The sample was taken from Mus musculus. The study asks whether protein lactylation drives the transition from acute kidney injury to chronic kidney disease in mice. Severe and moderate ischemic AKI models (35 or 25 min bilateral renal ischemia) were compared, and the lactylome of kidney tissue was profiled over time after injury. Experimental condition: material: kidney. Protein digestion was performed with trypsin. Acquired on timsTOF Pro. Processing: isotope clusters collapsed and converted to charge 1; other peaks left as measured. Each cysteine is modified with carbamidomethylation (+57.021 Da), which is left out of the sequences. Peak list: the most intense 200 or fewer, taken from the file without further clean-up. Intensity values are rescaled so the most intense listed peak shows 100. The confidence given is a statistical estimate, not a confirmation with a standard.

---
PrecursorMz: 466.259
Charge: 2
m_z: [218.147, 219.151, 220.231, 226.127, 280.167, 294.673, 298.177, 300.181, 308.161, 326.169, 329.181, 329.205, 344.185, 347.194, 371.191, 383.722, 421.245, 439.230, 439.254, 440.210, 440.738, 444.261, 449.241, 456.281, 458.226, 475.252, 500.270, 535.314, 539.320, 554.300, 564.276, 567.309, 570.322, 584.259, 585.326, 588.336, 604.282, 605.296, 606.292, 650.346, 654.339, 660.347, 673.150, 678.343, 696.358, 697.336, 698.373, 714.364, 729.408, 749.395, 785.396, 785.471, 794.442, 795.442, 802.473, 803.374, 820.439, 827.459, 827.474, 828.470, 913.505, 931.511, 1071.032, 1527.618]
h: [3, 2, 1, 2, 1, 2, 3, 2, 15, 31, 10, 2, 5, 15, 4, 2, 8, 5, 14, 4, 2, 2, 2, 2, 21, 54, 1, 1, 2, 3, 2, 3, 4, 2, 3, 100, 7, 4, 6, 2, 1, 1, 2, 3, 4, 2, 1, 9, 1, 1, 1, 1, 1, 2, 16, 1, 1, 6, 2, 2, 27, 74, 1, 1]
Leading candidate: EK[hydroxyisobutyryl]IQEAK (prob. 90%)
PTMs: hydroxyisobutyrylation on K2; Molecular formula: C40H70N10O15; Calculated mass: 930.5022 Da; Explained intensity: 74%; From protein: Nicotinamide phosphoribosyltransferase (Nampt, Q99KQ4); Protein's organism: Mus musculus
Fragment annotation:
y(5): 588.34
precursor: 931.51
y(4): 475.25
b(2)-H2O: 326.17
y(4)-NH3: 458.23
y(6): 802.47
y(3): 347.19
b(3)-H2O: 439.25
y(3)-H2O: 329.18
b(5): 714.36
b(2): 344.19
y(5)-H2O: 570.32
internal IQE: 371.19
b(5)-H2O: 696.36
y(2): 218.15
b(4): 585.33
b(4)-H2O: 567.31
b(5)-NH3: 697.34
internal K[hydroxyisobutyryl]IQ: 456.28
y(5)^2+: 294.67
b(6): 785.40